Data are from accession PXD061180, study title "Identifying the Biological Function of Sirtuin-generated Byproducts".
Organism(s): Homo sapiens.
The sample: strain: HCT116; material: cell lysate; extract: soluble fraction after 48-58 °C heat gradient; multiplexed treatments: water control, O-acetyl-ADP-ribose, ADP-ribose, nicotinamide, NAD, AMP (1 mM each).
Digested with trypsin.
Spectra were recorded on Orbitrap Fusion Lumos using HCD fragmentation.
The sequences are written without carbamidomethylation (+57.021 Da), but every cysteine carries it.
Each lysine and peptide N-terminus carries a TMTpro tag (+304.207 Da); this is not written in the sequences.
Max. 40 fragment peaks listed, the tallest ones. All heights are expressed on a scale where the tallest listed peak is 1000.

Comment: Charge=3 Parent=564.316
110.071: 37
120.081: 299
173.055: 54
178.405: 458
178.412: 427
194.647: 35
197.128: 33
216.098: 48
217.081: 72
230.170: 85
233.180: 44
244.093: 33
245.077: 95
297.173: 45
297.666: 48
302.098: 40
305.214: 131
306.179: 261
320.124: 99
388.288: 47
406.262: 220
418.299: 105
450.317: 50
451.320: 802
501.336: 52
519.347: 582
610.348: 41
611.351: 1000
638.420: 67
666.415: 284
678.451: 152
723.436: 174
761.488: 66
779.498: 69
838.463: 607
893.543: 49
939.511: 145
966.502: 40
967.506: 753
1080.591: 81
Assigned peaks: y1 = 451.320, y2 = 611.351, y2++ = 306.179, b1 = 406.262, b2 = 519.347, b3 = 666.415, b4 = 723.436, b5 = 838.463, b6 = 967.506, b7 = 1080.591, y2-NH3++ = 297.666, b2-H2O = 501.336, a3 = 638.420, a6 = 939.511, internal-GD = 173.055, internal-DE-CO = 217.081, internal-DE = 245.077, internal-GDE = 302.098, internal-FGD = 320.124, imm F = 120.081, whole tag = 305.214
First choice: TLFGDELCK (99%)
Elemental formula: C63[13C]14H125N13[15N]4O22S | Theoretical neutral mass: 1689.9257 Da | Protein's organism: Bos taurus | Measured neutral mass: 1689.926 Da | Cleavage: one end was not made by the enzyme | Order taken from the database: none